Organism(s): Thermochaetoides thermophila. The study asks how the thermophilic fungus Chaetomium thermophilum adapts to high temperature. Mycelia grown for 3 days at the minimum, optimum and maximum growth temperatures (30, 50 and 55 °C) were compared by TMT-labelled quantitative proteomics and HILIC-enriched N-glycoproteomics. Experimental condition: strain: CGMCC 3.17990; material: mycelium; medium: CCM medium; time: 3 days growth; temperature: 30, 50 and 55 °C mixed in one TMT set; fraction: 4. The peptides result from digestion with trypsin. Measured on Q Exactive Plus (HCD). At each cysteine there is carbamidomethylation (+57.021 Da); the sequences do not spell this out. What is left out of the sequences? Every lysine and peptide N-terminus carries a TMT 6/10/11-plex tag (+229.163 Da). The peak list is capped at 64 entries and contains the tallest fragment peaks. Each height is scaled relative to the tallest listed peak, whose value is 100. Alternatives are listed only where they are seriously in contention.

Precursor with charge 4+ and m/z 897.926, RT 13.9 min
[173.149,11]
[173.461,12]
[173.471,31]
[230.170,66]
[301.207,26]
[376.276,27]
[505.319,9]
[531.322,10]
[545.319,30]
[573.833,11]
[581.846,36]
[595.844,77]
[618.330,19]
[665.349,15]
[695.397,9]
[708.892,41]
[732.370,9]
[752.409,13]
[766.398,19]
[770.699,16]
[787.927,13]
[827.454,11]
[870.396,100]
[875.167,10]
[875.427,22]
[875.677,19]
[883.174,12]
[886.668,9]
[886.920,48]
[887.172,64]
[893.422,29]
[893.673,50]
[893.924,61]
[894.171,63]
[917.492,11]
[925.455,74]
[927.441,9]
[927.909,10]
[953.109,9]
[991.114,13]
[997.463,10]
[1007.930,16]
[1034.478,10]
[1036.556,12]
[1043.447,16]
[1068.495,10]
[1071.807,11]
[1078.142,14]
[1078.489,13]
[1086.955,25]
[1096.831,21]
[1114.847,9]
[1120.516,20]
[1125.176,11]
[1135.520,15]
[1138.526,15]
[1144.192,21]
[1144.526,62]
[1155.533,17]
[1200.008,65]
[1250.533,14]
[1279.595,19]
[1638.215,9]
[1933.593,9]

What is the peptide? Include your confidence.
ASTENKTPESACDCGSRPANACTCEK - very high, 99%

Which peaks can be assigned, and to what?
230.170 [tag ion]; 301.207 [b(1)]; 376.276 [y(1)]; 505.319 [y(2)]; 545.319 [b(6)(2+)]; 595.844 [b(7)(2+)]; 618.330 [b(4)]; 665.349 [y(3)]; 708.892 [b(9)(2+)]; 732.370 [b(5)]; 752.409 [b(10)(2+)]; 766.398 [y(4)]; 770.699 [b(17)(3+)]; 787.927 [b(11)(2+)]; 870.396 [y(13)(2+)]; 893.422 [precursor-H2O(4+)]; 893.673 [precursor-NH3(4+)]; 893.924 [precursor-NH3(4+)+i]; 894.171 [precursor-NH3(4+)+2i]; 925.455 [b(13)(2+)]; 927.909 [y(14)(2+)]; 953.109 [y(21)(3+)]; 991.114 [y(22)(3+)]; 997.463 [y(6)]; 1007.930 [y(15)(2+)]; 1043.447 [y(16)(2+)]; 1068.495 [b(16)-H2O(2+)]; 1071.807 [b(25)(3+)]; 1086.955 [y(17)(2+)]; 1096.831 [y(25)(3+)]; 1200.008 [y(19)(2+)]; 1250.533 [y(20)(2+)]; 1279.595 [y(9)]

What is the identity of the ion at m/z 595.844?
The annotation at m/z 595.844 is b(7)(2+), which stands for the first 7 residues (ASTENKT), charge 2+.

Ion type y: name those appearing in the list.
y1, y2, y3, y4, y6, y9, y13, y14, y15, y16, y17, y19, y20, y21, y22 and y25.

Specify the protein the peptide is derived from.
DUF7871 domain-containing protein (CTHT_0044590, G0S953, Chaetomium thermophilum), residues 64 to 89.